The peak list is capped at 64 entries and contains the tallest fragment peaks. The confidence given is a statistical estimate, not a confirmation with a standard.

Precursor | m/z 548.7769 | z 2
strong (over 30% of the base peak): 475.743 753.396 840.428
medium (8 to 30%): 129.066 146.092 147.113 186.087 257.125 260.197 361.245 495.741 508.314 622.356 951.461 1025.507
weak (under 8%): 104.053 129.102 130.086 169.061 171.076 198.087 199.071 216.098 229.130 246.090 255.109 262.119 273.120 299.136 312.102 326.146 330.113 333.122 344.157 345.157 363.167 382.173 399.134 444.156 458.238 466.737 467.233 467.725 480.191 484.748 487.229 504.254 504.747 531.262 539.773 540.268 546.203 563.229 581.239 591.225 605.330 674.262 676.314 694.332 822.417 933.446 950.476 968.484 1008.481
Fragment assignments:
147.113 y1
260.197 y2
361.245 y3
508.314 y4
622.356 y5
753.396 y6
840.428 y7
968.484 y8
484.748 y8++
1025.507 y9
129.066 b2
257.125 b3
344.157 b4
129.102 y1-H2O
130.086 y1-NH3
605.330 y5-NH3
822.417 y7-H2O
950.476 y8-H2O
951.461 y8-NH3
475.743 y8-H2O++
1008.481 y9-NH3
504.254 y9-H2O++
504.747 y9-NH3++
326.146 b4-H2O
229.130 a3
539.773 precursor-H2O++
540.268 precursor-NH3++
186.087 internal GQ
198.087 internal QS-H2O
216.098 internal QS
246.090 internal MN
255.109 internal GQS-H2O
262.119 internal NF
273.120 internal GQS
333.122 internal SMN
345.157 internal NFT-H2O
363.167 internal NFT
480.191 internal SMNF
104.053 imm M
Proposed peptide: AGQSMNFTLK
Confidence: almost certain
PTMs: none | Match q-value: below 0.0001 | Protein's organism: Ferrimicrobium acidiphilum | Stretches of unproven order: none

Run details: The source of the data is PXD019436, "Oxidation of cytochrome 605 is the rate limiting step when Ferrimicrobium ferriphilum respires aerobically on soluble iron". The material is from Ferrimicrobium acidiphilum DSM 19497. Digestion enzyme: trypsin. Acquisition details: instrument Orbitrap Fusion, fragmentation HCD.